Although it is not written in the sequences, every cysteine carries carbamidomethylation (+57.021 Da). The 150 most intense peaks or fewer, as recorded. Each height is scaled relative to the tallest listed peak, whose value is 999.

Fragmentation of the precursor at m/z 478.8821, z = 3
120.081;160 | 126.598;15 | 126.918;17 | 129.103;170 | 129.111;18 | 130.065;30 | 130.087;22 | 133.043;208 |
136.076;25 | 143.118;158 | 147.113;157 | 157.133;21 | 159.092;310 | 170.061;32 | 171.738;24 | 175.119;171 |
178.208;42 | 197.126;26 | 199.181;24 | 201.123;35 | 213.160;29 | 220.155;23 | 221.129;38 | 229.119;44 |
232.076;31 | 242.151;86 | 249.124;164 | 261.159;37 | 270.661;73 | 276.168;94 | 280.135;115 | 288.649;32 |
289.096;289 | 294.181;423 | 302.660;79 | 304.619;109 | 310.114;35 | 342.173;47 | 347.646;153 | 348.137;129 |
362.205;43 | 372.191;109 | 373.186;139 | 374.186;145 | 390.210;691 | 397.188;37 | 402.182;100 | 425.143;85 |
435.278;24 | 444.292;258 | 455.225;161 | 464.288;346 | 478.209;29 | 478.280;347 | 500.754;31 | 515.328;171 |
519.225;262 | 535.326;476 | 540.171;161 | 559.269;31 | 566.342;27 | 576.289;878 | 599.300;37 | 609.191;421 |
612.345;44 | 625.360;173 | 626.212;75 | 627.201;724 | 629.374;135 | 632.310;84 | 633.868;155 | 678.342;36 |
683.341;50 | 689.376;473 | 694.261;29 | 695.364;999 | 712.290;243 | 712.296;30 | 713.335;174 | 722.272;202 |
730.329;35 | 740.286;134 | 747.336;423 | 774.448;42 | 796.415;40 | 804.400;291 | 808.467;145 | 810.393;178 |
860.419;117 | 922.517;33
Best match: GDHDDSICAGIFK
Estimated probability: 0.99
Mods: only the fixed ones
Formula: C60H91N17O22S
Calculated mass: 1433.6245 Da
Matched intensity: 32%
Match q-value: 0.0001
Source protein: TP53-regulated inhibitor of apoptosis 1-like (LOC113498522, A0A7E5W1F7)
Neutral mass: 1433.624 Da
Marked peaks:
120.08 → immonium F
129.10 → y(1)-H2O
130.09 → y(1)-NH3
133.04 → immonium C(cam)
147.11 → y(1)
242.15 → AGI internal
289.10 → CAG internal
294.18 → y(2)
310.11 → b(3)
402.18 → ICAG internal
425.14 → b(4)
464.29 → y(4)
535.33 → y(5)
540.17 → b(5)
609.19 → b(6)-H2O
627.20 → b(6)
712.29 → a(7)
722.27 → b(7)-H2O
740.29 → b(7)

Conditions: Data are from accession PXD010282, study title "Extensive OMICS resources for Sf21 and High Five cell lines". Species in the dataset: Spodoptera frugiperda and Trichoplusia ni. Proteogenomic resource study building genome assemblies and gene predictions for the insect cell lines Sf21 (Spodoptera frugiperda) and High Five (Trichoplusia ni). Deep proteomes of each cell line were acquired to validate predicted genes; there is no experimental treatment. Recorded for this sample: strain: High Five; material: cells; extract: tryptic peptides, high pH reversed-phase prefractionated; method: MaxQuant Andromeda peak list, HCD FTMS. The protein sample was treated with trypsin for digestion. The software merged each recognised isotope cluster into one peak at charge 1.